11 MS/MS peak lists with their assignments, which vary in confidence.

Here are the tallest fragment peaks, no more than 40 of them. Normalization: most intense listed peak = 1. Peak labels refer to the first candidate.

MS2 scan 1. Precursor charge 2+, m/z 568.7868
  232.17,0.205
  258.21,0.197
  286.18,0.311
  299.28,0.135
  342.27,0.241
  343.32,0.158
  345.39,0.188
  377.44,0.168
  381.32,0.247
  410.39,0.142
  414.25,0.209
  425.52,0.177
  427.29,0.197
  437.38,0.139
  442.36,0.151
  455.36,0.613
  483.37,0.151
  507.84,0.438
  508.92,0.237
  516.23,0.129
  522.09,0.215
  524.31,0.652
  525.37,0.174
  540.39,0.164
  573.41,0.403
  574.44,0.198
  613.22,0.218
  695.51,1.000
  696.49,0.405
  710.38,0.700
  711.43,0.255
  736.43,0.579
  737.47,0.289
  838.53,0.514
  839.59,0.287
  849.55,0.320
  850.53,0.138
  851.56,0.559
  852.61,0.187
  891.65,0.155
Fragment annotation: 299.28 b4 | 427.29 b5 | 455.36 y7 2+ | 524.31 y4 | 525.37 y4 isotope | 540.39 y9 2+ | 613.22 b6 | 710.38 y5 | 711.43 y5 isotope | 838.53 y6 | 839.59 y6 isotope
ID: GGLAQWFMAR [0.99]
Cleavages seen: 5 of 9

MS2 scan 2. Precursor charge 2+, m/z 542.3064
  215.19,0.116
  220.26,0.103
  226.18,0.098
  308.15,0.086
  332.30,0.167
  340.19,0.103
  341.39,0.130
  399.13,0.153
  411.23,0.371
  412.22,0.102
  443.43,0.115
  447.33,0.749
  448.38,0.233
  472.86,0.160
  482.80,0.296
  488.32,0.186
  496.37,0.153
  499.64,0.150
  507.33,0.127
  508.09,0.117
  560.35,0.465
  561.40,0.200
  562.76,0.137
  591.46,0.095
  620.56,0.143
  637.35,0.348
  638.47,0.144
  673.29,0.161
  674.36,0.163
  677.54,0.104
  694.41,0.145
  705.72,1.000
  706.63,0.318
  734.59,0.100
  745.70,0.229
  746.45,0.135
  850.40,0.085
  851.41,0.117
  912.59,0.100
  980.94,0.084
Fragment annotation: 411.23 b4 | 412.22 b4 isotope | 447.33 y5 | 448.38 y5 isotope | 507.33 b5-NH3 | 560.35 y6 | 561.40 y6 isotope | 637.35 b6 | 638.47 b6 isotope | 694.41 b7 | 850.40 b9
ID: [Gln->pyro-Glu]-QALDLLGGVSK [0.99]
Cleavages seen: 5 of 10

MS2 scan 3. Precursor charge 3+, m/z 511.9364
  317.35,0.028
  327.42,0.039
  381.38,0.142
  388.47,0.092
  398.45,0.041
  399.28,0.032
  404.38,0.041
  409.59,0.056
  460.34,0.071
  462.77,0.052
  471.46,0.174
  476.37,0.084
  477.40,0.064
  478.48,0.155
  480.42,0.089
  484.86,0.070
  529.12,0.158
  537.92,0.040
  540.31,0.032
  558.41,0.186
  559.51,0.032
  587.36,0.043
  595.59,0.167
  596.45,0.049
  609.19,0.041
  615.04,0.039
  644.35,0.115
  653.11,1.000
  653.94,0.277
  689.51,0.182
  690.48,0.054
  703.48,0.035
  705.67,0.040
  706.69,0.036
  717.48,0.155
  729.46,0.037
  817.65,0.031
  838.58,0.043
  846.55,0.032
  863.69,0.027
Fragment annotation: 388.47 y4 | 409.59 y8 2+ | 460.34 b4 | 478.48 y13 3+ | 529.12 y10-H2O 2+ | 537.92 y10 2+ | 558.41 y6 | 559.51 y6 isotope | 595.59 y11 2+ | 653.11 y12 2+ | 689.51 y7 | 690.48 y7 isotope | 717.48 b6 | 817.65 y8
ID: TKDDQEKMGIALGK [0.99]
Cleavages seen: 8 of 13

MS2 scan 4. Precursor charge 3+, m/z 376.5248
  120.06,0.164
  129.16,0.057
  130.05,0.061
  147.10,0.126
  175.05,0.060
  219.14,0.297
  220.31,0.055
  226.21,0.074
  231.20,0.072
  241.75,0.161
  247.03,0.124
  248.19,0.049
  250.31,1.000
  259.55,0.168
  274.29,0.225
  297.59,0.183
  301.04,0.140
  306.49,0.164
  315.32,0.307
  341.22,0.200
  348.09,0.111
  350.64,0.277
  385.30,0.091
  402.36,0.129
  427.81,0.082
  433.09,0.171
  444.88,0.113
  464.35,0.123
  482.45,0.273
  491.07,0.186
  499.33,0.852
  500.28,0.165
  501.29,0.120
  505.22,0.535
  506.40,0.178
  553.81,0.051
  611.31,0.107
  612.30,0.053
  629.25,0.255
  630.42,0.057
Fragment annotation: 120.06 Imm-F | 175.05 y1 | 250.31 y4 2+ | 274.29 y2 | 315.32 b5 2+ | 385.30 y3-NH3 | 402.36 y3 | 427.81 b7 2+ | 491.07 y8 2+ | 499.33 y4 | 500.28 y4 isotope | 611.31 b5-H2O | 629.25 b5 | 630.42 b5 isotope
ID: FDHTQPQVR [0.99]
Cleavages seen: 5 of 8

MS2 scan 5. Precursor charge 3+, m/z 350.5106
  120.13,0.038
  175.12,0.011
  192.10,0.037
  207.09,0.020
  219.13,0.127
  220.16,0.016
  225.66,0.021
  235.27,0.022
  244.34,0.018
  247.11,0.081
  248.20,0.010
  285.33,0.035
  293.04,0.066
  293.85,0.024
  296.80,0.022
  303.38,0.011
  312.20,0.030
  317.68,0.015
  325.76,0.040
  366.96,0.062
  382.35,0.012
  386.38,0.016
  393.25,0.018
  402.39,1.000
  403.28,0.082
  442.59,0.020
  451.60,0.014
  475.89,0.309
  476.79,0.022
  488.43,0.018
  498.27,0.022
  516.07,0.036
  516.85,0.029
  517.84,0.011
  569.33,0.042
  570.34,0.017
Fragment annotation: 120.13 Imm-F | 192.10 y3 2+ | 219.13 a2 | 247.11 b2 | 285.33 y5 2+ | 312.20 y2 | 366.96 y6 2+ | 402.39 y7 2+ | 475.89 y8 2+ | 498.27 y4 | 569.33 y5 | 570.34 y5 isotope
ID: VFAYADAHR [0.99]
Cleavages seen: 7 of 8

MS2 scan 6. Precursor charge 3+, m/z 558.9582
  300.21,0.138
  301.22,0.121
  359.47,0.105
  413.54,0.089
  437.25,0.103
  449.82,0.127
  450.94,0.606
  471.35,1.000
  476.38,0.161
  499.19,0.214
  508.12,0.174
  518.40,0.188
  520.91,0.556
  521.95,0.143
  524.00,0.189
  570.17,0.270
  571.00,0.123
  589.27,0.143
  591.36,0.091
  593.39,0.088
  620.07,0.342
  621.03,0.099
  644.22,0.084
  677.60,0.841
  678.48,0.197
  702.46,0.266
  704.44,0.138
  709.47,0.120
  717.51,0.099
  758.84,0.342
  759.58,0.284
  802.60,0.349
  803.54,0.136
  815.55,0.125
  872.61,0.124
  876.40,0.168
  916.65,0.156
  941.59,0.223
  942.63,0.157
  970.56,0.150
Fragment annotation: 437.25 b4 | 450.94 b9-H2O 2+ | 471.35 y8 2+ | 520.91 y9 2+ | 620.07 y11 2+ | 677.60 y12 2+ | 758.84 y13 2+ | 941.59 y8 | 942.63 y8 isotope
ID: TGYDVVVPSNHFLAR [0.99]
Cleavages seen: 5 of 14

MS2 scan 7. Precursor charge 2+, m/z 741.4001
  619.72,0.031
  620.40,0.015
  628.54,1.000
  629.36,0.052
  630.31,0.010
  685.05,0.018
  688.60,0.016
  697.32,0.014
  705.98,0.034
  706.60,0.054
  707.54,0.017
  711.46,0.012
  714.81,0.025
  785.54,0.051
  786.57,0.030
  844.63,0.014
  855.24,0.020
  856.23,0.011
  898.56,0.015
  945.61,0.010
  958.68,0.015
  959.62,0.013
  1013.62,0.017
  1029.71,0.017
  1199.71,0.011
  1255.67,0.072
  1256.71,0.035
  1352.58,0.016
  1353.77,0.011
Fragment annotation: 697.32 b7 | 785.54 y7 | 786.57 y7 isotope
ID: GPNAEDLPLSLVTR [0.90]
Cleavages seen: 1 of 13

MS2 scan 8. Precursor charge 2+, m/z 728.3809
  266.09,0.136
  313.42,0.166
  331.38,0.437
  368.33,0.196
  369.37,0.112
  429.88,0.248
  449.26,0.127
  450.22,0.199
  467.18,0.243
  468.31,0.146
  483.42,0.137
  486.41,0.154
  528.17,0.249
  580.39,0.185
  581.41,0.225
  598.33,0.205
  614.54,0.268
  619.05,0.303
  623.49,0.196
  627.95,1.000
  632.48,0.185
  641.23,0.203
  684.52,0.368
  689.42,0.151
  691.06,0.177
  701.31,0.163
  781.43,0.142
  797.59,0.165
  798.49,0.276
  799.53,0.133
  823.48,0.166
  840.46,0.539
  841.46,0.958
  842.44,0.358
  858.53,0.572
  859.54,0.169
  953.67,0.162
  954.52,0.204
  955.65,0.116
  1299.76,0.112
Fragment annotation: none
ID: no peptide assigned

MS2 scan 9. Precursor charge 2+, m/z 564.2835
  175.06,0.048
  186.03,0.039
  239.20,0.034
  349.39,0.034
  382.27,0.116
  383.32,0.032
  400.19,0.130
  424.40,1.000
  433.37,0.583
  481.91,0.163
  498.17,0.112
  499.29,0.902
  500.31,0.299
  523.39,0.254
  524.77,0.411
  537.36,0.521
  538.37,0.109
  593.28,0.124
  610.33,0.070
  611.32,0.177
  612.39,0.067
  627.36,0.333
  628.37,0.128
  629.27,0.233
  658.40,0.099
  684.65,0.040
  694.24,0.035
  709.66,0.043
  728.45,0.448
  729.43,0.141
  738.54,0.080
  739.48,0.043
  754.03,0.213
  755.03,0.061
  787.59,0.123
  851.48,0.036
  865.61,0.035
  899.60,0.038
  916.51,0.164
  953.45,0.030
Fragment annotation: 175.06 y1 | 382.27 b3-H2O | 383.32 b3-H2O isotope | 400.19 b3 | 424.40 y7-H2O 2+ | 433.37 y7 2+ | 481.91 y8-H2O 2+ | 499.29 y4 | 500.31 y4 isotope | 610.33 y5-NH3 | 611.32 b5-H2O | 627.36 y5 | 628.37 y5 isotope | 629.27 b5 | 728.45 y6 | 729.43 y6 isotope | 865.61 y7 | 953.45 b8
ID: FDHTQPQVR [0.99]
Cleavages seen: 5 of 8

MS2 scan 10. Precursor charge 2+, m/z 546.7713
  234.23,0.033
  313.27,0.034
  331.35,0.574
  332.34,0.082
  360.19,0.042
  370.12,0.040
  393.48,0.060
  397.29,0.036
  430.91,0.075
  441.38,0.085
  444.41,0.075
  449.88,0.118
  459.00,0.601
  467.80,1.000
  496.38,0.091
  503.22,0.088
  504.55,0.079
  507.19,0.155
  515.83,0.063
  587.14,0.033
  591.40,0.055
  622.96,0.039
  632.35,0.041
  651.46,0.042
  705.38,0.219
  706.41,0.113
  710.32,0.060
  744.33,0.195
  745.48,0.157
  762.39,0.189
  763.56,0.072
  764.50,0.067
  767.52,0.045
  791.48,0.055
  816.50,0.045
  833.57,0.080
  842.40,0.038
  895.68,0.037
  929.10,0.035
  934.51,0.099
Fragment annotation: 234.23 y2 | 313.27 y3-H2O | 331.35 y3 | 360.19 a4 | 370.12 b4-H2O | 444.41 y4 | 459.00 y8-H2O 2+ | 467.80 y8 2+ | 503.22 y9 2+ | 591.40 y5 | 632.35 b6-NH3 | 705.38 y6 | 706.41 y6 isotope | 744.33 b7-H2O | 762.39 b7 | 763.56 b7 isotope | 816.50 y7-NH3 | 833.57 y7 | 842.40 b8-NH3 | 934.51 y8
ID: SATQNM[Oxidation]IPSK [0.99]
Cleavages seen: 8 of 9

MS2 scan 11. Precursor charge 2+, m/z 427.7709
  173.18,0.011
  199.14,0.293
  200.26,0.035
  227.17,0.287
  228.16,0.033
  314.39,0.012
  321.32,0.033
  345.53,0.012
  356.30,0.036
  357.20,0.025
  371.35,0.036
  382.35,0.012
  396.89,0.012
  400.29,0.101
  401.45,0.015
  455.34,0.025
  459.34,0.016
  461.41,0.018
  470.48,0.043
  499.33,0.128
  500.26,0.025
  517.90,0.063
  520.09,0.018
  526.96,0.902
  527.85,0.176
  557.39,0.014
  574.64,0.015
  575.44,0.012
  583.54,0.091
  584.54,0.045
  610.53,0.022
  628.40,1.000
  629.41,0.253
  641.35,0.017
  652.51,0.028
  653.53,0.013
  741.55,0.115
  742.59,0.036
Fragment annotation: 199.14 a2 | 227.17 b2 | 356.30 b3 | 371.35 y7 2+ | 400.29 y4 | 401.45 y4 isotope | 455.34 b4 | 499.33 y5 | 500.26 y5 isotope | 610.53 y6-H2O | 628.40 y6 | 629.41 y6 isotope | 741.55 y7 | 742.59 y7 isotope
ID: ILEVPVGK [0.75]

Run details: Proteins were cut into peptides with trypsin. Note that the instrument was LTQ Orbitrap Velos. Fragment tolerance: 0.5 m/z.